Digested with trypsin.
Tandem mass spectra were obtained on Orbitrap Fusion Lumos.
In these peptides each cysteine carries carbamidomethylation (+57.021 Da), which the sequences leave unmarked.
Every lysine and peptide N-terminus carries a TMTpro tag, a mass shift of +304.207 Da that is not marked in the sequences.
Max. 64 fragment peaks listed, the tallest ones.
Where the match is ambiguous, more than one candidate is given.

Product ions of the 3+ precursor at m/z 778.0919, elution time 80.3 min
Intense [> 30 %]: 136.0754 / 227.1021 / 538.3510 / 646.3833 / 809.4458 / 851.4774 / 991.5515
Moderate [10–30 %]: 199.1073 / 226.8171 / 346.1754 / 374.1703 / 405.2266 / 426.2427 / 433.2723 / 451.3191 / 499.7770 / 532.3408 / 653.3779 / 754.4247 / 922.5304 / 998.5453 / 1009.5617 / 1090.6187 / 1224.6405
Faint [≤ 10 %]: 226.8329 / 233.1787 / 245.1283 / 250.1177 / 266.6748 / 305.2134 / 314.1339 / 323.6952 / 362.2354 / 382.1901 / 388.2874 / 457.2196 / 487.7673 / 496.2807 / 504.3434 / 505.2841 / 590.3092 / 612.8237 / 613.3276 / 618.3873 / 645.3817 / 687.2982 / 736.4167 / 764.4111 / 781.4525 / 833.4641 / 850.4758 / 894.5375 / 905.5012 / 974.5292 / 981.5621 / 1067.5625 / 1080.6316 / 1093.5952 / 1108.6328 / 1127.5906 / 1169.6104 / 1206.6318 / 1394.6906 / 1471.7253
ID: GAVNYLSVPEFPTDSK (firm)
Modified residues: only the fixed ones | Calculated monoisotopic mass: 2331.2608 Da | Precursor error: -3.0 ppm | Matched intensity: 88% | Cleavages seen: 15 of 15 | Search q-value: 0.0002 | Observed mass: 2331.254 Da
Ion assignments:
b(4)	646.3833
y(5)	851.4774
b(7)-18	991.5515
b(5)	809.4458
internal PE	227.1021
imm Y	136.0754
y(2)	538.3510
b(3)	532.3408
y(8)	1224.6405
b(2)	433.2723
y(5)^2	426.2427
internal PEF	374.1703
y(3)	653.3779
y(4)	754.4247
internal FPT	346.1754
b(7)	1009.5617
b(6)	922.5304
y(6)^2	499.7770
b(8)-18	1090.6187
y(1)	451.3191
y(6)	998.5453
internal PT	199.1073
a(5)	781.4525
b(8)	1108.6328
y(8)^2 iso1	613.3276
y(8)^2	612.8237
y(5)-18	833.4641
a(3)	504.3434
a(8)	1080.6316
whole tag	305.2134
b(1)	362.2354
y(8)-18	1206.6318
internal PTD	314.1339
y(7)	1127.5906
internal PEFPTD	687.2982
y(4)-18	736.4167
a(7)	981.5621
b(6)-17	905.5012
a(4)	618.3873
a(6)	894.5375
internal FP	245.1283